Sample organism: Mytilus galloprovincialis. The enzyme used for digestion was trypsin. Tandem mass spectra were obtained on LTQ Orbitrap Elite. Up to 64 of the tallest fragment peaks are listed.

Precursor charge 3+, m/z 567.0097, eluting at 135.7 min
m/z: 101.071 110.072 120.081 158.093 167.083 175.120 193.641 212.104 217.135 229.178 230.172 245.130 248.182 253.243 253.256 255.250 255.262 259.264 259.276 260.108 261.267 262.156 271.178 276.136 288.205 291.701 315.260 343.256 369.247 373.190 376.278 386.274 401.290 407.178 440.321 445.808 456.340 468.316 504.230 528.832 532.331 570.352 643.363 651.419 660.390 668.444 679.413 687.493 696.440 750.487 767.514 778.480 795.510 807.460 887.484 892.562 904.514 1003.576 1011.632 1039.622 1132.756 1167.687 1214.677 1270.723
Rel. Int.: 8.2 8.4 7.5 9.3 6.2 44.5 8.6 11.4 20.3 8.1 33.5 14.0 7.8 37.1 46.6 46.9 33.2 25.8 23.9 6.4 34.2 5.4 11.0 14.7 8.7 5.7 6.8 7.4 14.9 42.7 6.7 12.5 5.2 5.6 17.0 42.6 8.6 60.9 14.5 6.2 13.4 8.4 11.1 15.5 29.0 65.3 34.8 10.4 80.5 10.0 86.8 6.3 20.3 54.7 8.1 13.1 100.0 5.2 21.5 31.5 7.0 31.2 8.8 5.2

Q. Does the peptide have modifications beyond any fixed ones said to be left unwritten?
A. Yes, the following: a TMT 6/10/11-plex tag on the N-terminus.

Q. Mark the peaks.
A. 175.120 -> y1 +R, 288.205 -> y2 +L, 401.290 -> y3 +L, 532.331 -> y4 +M, 660.390 -> y5 +Q, 807.460 -> y6 +F, 904.514 -> y7 +P, 1003.576 -> y8 +V, 1214.677 -> y10 +PN, 386.274 -> b1 +[TMT6plex]-R, 193.641 -> b1++, 291.701 -> b3++ +VP, 696.440 -> b4 +N, 795.510 -> b5 +V, 892.562 -> b6 +P, 1039.622 -> b7 +F, 1167.687 -> b8 +Q, 158.093 -> y1-NH3, 271.178 -> y2-NH3, 643.363 -> y5-NH3, 887.484 -> y7-NH3, 468.316 -> b2-NH3, 679.413 -> b4-NH3, 778.480 -> b5-NH3, 668.444 -> a4, 767.514 -> a5, 1011.632 -> a7, 212.104 -> int PN, 217.135 -> int PF-CO, 245.130 -> int PF, 260.108 -> int QM, 276.136 -> int FQ, 373.190 -> int PFQ, 407.178 -> int FQM, 504.230 -> int PFQM, 101.071 -> Q immonium, 120.081 -> F immonium, 230.172 -> tag ion

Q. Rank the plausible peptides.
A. [TMT6plex]-RVPNVPFQMLLR
Confidence: 99%